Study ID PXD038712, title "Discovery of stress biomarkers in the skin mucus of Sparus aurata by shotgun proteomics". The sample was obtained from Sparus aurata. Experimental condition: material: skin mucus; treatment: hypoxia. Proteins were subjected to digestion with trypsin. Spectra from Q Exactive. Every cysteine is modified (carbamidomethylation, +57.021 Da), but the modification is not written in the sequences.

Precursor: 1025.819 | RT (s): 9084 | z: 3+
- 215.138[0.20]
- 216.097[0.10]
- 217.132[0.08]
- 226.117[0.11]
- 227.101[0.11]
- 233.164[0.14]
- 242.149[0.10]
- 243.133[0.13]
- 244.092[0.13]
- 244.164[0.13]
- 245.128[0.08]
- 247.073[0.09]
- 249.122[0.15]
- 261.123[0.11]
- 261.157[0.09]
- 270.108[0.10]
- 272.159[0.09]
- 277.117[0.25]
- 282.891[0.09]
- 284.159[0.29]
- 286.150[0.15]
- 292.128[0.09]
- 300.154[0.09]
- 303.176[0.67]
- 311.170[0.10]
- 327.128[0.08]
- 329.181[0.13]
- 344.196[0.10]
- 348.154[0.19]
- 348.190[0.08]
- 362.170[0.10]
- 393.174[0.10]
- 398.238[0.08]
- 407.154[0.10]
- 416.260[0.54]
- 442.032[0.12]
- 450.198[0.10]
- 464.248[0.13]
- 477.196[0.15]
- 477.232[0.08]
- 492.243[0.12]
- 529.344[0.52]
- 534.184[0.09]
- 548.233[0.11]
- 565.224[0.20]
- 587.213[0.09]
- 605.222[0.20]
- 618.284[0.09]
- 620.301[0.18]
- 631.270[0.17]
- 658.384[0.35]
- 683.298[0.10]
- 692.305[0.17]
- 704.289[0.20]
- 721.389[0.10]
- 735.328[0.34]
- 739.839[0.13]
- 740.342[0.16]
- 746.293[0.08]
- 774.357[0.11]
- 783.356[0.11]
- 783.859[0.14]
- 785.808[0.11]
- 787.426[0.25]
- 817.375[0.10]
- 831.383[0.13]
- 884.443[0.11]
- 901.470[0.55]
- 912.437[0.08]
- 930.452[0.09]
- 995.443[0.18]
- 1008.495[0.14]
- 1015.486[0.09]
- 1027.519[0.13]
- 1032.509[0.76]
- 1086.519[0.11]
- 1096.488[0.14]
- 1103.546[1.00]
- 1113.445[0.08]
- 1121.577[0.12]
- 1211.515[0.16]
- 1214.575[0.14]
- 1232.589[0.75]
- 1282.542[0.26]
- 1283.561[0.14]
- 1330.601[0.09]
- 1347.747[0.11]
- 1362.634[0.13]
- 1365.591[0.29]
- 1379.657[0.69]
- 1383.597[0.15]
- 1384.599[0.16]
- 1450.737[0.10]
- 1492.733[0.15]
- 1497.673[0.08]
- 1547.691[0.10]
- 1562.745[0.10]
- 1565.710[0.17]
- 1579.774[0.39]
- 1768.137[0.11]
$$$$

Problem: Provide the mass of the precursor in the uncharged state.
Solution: 3074.435 Da. Working: subtract the proton mass 1.00728 from the m/z, then multiply by 3.

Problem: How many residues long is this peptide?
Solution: Residues: 27.

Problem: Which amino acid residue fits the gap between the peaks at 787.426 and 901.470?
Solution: Taking the difference yields 114.044, in agreement with asparagine (N), residue mass 114.043.

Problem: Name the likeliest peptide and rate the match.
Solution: AVTGYQDPYTDATISLFEAMNEELIQR, probability 90%

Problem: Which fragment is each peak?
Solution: 215.14 -> int TI, 216.10 -> int QD-CO, 233.16 -> int LF-CO, 242.15 -> int IQ, 243.13 -> int EL, 244.09 -> int QD, 244.16 -> a3, 249.12 -> int FE-CO, 261.12 -> int PY, 261.16 -> int LF, 272.16 -> b3, 277.12 -> int FE, 286.15 -> y2-NH3, 292.13 -> int YQ, 303.18 -> y2, 311.17 -> b4-H2O, 329.18 -> b4, 348.15 -> int FEA, 348.19 -> int SLF, 362.17 -> int PYT, 407.15 -> int YQD, 416.26 -> y3, 450.20 -> int TGYQ, 464.25 -> a5, 477.20 -> int DPYT, 477.23 -> int SLFE, 492.24 -> b5, 529.34 -> y4, 548.23 -> int PYTDA, 620.30 -> b6, 658.38 -> y5, 735.33 -> b7, 787.43 -> y6, 884.44 -> y7-NH3, 901.47 -> y7, 995.44 -> b9, 1015.49 -> y8-NH3, 1032.51 -> y8, 1086.52 -> y9-NH3, 1096.49 -> b10, 1103.55 -> y9, 1211.52 -> b11, 1214.58 -> y10-H2O, 1232.59 -> y10, 1282.54 -> b12, 1362.63 -> y11-NH3, 1365.59 -> b13-H2O, 1379.66 -> y11, 1383.60 -> b13, 1384.60 -> b13 M+1, 1492.73 -> y12, 1562.75 -> y13-NH3, 1565.71 -> b15-H2O, 1579.77 -> y13